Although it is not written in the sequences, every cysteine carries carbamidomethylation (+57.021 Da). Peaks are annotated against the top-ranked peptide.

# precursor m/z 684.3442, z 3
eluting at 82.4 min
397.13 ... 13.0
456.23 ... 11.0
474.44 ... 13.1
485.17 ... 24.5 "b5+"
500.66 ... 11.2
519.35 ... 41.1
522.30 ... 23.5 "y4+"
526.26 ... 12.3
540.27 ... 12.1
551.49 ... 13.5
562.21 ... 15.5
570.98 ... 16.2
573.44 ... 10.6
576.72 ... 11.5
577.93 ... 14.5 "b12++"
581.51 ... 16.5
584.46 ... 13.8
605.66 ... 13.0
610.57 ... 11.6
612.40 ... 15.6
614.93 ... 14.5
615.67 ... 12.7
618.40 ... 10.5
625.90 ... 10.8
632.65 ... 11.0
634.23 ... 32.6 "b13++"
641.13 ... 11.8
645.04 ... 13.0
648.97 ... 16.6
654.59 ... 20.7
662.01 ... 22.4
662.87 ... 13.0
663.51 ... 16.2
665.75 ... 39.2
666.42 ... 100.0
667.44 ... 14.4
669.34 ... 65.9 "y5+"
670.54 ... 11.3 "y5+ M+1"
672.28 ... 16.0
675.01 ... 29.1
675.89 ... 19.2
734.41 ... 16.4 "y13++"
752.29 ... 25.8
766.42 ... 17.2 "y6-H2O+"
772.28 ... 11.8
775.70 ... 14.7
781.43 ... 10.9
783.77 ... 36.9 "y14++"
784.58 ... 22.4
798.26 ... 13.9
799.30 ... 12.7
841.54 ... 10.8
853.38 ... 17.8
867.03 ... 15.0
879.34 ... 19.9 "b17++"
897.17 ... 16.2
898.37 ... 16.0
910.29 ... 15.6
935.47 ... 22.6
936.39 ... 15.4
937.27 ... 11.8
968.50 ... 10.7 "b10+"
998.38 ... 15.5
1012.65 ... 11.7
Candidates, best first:
- CAPGVVGPTEADIDFDIIR[+6.0201], 99%
PTMs: a heavy SILAC label on R19; Calculated mass: 2050.0137 Da; Precursor mass error: -1.4 ppm; Matched intensity: 23%; Cleavages seen: 8 of 18; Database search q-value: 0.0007; From protein: Filamin-A (Flna, Q8BTM8); Protein's organism: Mus musculus; Stretches of unproven order: C1-V5, G7-E10, A11-D12, D16-I17, I18-R19

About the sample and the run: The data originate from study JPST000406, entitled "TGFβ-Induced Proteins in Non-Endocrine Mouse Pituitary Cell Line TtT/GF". In terms of species, the sample is from Mus musculus. Conditions of this sample: strain: TtT/GF; material: cultured cells; silac mix: vehicle (light) and TGFβ (heavy); fraction: fraction 2. Protein cleavage by trypsin. Instrument: LTQ Orbitrap. Fragment masses are of low resolution, good to about 0.5 m/z.